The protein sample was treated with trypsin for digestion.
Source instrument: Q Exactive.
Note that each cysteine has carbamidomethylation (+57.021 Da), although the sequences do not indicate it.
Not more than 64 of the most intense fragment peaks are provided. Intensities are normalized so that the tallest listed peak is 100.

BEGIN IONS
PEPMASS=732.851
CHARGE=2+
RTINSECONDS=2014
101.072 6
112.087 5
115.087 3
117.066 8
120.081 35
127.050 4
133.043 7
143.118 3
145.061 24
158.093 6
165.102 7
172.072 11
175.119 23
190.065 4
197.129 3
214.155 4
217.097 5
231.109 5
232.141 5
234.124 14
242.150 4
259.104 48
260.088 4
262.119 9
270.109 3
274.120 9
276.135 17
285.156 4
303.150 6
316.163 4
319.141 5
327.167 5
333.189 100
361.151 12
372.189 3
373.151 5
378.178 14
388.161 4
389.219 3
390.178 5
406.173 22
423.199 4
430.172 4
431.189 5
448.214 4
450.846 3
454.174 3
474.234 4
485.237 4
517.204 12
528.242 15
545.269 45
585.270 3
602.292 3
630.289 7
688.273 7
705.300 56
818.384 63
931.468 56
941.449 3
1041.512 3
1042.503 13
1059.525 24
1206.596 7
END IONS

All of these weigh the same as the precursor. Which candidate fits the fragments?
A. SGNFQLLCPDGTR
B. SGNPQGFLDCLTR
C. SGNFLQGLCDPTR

A, that is, SGNFQLLCPDGTR. b and y ions matched to peaks: 12 for A, 4 for B and 7 for C.

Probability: 99%
Peak annotations: 101.072 [imm. Q]; 112.087 [imm. R-NH3]; 117.066 [a2]; 120.081 [imm. F]; 127.050 [b2-H2O]; 133.043 [imm. C(cam)]; 145.061 [b2]; 158.093 [y1-NH3]; 172.072 [internal GN]; 175.119 [y1]; 214.155 [internal QL-CO]; 231.109 [a3]; 234.124 [internal NF-CO]; 242.150 [internal QL]; 259.104 [b3]; 262.119 [internal NF]; 270.109 [internal PDG]; 276.135 [internal FQ]; 316.163 [y3-NH3]; 319.141 [internal GNF]; 333.189 [y3]; 378.178 [a4]; 388.161 [b4-H2O]; 389.219 [internal FQL]; 390.178 [internal NFQ]; 406.173 [b4]; 431.189 [y4-NH3]; 448.214 [y4]; 517.204 [b5-NH3]; 528.242 [y5-NH3]; 545.269 [y5]; 630.289 [b6-NH3]; 688.273 [y6-NH3]; 705.300 [y6]; 818.384 [y7]; 931.468 [y8]; 1041.512 [y9-H2O]; 1042.503 [y9-NH3]; 1059.525 [y9]; 1206.596 [y10]